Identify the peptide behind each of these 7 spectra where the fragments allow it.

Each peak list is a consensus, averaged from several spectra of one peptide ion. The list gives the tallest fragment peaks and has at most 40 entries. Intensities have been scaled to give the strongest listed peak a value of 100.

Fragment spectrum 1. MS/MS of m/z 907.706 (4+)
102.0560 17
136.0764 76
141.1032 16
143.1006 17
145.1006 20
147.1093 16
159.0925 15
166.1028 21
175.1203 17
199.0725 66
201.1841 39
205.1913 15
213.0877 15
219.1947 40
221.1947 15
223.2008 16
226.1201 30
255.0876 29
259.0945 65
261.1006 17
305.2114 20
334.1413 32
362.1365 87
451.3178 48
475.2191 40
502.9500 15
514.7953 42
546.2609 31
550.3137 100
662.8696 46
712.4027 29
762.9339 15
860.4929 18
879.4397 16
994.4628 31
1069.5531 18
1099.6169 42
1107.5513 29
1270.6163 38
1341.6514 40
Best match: (itraq8)-RAAGEAPAAPQVTAEDASASLAELLNAGLGGSDNE
Est. probability: 60%
Lower-ranked matches: something else, probability 40%
Marked peaks: E immonium 102.0560 | intact tag 305.2114 | b8++ 514.7953 | b9++ 550.3137 | b11++ 662.8696 | b12++ 712.4027 | b13++ 762.9339 | b6+ 860.4929 | b20-H2O++ 1069.5531 | b9+ 1099.6169

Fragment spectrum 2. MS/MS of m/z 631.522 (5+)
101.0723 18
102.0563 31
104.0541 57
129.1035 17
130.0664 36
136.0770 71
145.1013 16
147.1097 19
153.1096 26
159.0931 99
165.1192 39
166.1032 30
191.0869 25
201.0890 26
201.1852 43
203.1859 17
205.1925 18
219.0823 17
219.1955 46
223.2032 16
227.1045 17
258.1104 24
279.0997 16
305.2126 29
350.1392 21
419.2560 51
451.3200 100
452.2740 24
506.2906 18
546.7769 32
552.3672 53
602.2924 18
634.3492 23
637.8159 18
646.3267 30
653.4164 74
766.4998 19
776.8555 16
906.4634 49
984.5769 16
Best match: (itraq8)-NSQTGNWQAYDMIAEGVSMITTK(itraq8)
Est. probability: 90%
Mods: an iTRAQ 8-plex tag on the N-terminus and an iTRAQ 8-plex tag on K23; Molecular formula: C122[13C]14H217N35[15N]2O44S2; Monoisotopic mass: 3152.5732 Da; Matched intensity: 64%; From protein: Intermembrane phospholipid transport system binding protein MlaC (mlaC, P0ADV7); Order taken from the database: T4-N6, W7-V17, S18-M19
Marked peaks: Q immonium 101.0723 | E immonium 102.0563 | M immonium 104.0541 | Y immonium 136.0770 | W immonium 159.0931 | int(SM-CO) 191.0869 | int(AE) 201.0890 | int(SM) 219.0823 | int(AEG) 258.1104 | int(YD) 279.0997 | intact tag 305.2126 | int(AYD) 350.1392 | b1+ 419.2560 | y1+ 451.3200 | b2+ 506.2906 | y2+ 552.3672 | b3+ 634.3492 | y3+ 653.4164 | y4+ 766.4998 | b6+ 906.4634 | y6+ 984.5769

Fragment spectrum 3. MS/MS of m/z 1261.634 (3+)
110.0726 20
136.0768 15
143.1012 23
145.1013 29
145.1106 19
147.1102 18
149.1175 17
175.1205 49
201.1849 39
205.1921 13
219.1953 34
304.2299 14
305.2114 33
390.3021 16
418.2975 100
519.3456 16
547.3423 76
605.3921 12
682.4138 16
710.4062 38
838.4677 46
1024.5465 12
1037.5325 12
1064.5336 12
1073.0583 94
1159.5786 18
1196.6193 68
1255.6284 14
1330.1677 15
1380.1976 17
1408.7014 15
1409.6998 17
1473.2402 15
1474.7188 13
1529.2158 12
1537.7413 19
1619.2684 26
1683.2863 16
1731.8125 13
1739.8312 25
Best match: (itraq8)-LEYQWTNNIGDAHTIGTRPDNGMLSLGVSYR
Est. probability: 90%
Mods: an iTRAQ 8-plex tag on the N-terminus; Molecular formula: C158[13C]7H256N47[15N]O52S; Monoisotopic mass: 3781.8789 Da; Matched intensity: 64%; From protein: Outer membrane protein A (ompA, P0A910); Order taken from the database: T6-D11, H13-R18, P19-D20, N21-Y30
Marked peaks: H immonium 110.0726 | Y immonium 136.0768 | y1+ 175.1205 | intact tag 305.2114 | a1+ 390.3021 | b1+ 418.2975 | a2+ 519.3456 | b2+ 547.3423 | a3+ 682.4138 | b3+ 710.4062 | b4+ 838.4677 | b5+ 1024.5465 | y19++ 1037.5325 | y20++ 1073.0583 | y11+ 1196.6193 | prec-H2O+++ 1255.6284 | y26++ 1380.1976 | y13+ 1408.7014 | y13+ iso1 1409.6998 | y27++ 1473.2402

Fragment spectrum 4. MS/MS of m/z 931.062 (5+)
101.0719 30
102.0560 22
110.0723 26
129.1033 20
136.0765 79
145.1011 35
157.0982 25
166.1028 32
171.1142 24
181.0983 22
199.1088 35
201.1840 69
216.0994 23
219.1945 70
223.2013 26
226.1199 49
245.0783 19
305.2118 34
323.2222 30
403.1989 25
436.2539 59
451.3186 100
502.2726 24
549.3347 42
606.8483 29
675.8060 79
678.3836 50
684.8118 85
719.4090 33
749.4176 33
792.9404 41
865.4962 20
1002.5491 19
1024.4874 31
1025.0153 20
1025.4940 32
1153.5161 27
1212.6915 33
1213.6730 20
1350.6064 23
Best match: (itraq8)-MIEAC(cam)DENTIGVVPTFGVTYTGN(deam)YEFPQPLHDALDK(itraq8)
Est. probability: 90%
Mods: an iTRAQ 8-plex tag on the N-terminus, carbamidomethylation on C5, deamidation on N23 and an iTRAQ 8-plex tag on K36; Molecular formula: C194[13C]14H316N48[15N]2O66S2; Monoisotopic mass: 4650.2760 Da; Matched intensity: 70%; Order taken from the database: C5-D6, N8-T21, G22-E25, P27-Q28, P29-L30, D32-D35
Marked peaks: Q immonium 101.0719 | E immonium 102.0560 | H immonium 110.0723 | int(GV-CO) 129.1033 | Y immonium 136.0765 | int(GV) 157.0982 | int(IG) 171.1142 | int(PT-H2O) 181.0983 | int(PT) 199.1088 | int(NT) 216.0994 | int(PQ) 226.1199 | int(DE) 245.0783 | intact tag 305.2118 | int(PTFG) 403.1989 | b1+ 436.2539 | y1+ 451.3186 | int(PTFGV) 502.2726 | b2+ 549.3347 | y8++ 606.8483 | b3+ 678.3836 | y10++ 719.4090 | b4+ 749.4176 | y11++ 792.9404 | y5+ 865.4962 | y6+ 1002.5491 | b6+ 1024.4874 | y15++ 1025.0153 | b6+ iso1 1025.4940 | b7+ 1153.5161 | y8+ 1212.6915 | b9-H2O+ 1350.6064

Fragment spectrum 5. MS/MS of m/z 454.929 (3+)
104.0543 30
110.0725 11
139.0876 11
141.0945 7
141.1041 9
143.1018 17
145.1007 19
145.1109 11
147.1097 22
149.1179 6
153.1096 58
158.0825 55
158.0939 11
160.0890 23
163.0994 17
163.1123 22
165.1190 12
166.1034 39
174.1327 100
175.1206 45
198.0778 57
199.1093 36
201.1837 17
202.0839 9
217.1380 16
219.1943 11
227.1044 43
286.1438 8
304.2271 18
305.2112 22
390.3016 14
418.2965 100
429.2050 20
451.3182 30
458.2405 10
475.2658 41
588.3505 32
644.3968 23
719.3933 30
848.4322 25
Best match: (itraq8)-LPEMINSVR
Est. probability: 99%
Mods: an iTRAQ 8-plex tag on the N-terminus; Molecular formula: C52[13C]7H103N16[15N]O17S; Monoisotopic mass: 1361.7644 Da; Matched intensity: 35%; From protein: tRNA-2-methylthio-N(6)-dimethylallyladenosine synthase (miaB, P0AEI1); Order taken from the database: N6-V8
Marked peaks: M immonium 104.0543 | y1-NH3+ 158.0939 | y1+ 175.1206 | intact tag 305.2112 | a1+ 390.3016 | b1+ 418.2965 | y4-NH3+ 458.2405 | y4+ 475.2658 | y5+ 588.3505 | b3+ 644.3968 | y6+ 719.3933 | y7+ 848.4322

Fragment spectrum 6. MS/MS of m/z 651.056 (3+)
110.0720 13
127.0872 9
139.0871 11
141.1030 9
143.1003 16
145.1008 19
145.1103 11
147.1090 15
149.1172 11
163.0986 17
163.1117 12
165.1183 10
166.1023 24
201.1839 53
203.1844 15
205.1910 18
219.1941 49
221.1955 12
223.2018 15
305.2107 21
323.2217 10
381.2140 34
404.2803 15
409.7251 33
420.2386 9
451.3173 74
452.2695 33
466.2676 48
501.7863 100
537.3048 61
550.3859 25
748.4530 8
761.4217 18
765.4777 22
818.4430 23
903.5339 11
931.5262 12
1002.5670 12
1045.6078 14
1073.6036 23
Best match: (itraq8)-RGGADGIAAINTVK(itraq8)
Est. probability: 99%
Mods: an iTRAQ 8-plex tag on the N-terminus and an iTRAQ 8-plex tag on K14; Molecular formula: C70[13C]14H147N25[15N]2O25; Monoisotopic mass: 1950.1472 Da; Matched intensity: 57%; From protein: NAD-dependent dihydropyrimidine dehydrogenase subunit PreA (preA, P25889); Order taken from the database: R1-D5, N11-T12
Marked peaks: intact tag 305.2107 | b5++ 381.2140 | b6++ 409.7251 | y1+ 451.3173 | b7++ 466.2676 | b8++ 501.7863 | b9++ 537.3048 | y2+ 550.3859 | y4-NH3+ 748.4530 | b5+ 761.4217 | y4+ 765.4777 | b6+ 818.4430 | a7+ 903.5339 | b7+ 931.5262 | b8+ 1002.5670 | a9+ 1045.6078 | b9+ 1073.6036

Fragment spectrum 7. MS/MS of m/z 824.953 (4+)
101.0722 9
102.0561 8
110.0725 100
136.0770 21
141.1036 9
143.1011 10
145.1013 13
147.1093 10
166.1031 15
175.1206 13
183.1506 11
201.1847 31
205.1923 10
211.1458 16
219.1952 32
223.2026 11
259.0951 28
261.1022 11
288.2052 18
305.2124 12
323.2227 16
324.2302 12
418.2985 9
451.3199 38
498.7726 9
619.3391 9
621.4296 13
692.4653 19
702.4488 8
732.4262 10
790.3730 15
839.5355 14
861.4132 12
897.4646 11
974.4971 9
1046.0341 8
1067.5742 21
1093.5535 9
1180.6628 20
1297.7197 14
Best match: (itraq8)-NEALMTEILHDHAIDTVIHFAGLK(itraq8)
Est. probability: 90%
Mods: an iTRAQ 8-plex tag on the N-terminus and an iTRAQ 8-plex tag on K24; Molecular formula: C134[13C]14H238N38[15N]2O42S; Monoisotopic mass: 3295.7848 Da; Matched intensity: 36%; From protein: UDP-glucose 4-epimerase (galE, P09147); Order taken from the database: N1-A3, M5-E7, I8-H19, G22-L23
Marked peaks: E immonium 102.0561 | H immonium 110.0725 | intact tag 305.2124 | y1+ 451.3199 | b3+ 619.3391 | y3+ 621.4296 | y4+ 692.4653 | b4+ 732.4262 | y5+ 839.5355 | b16-H2O++ 1046.0341 | b7+ 1093.5535

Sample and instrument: The biological material was derived from Escherichia coli. Fragmented using HCD.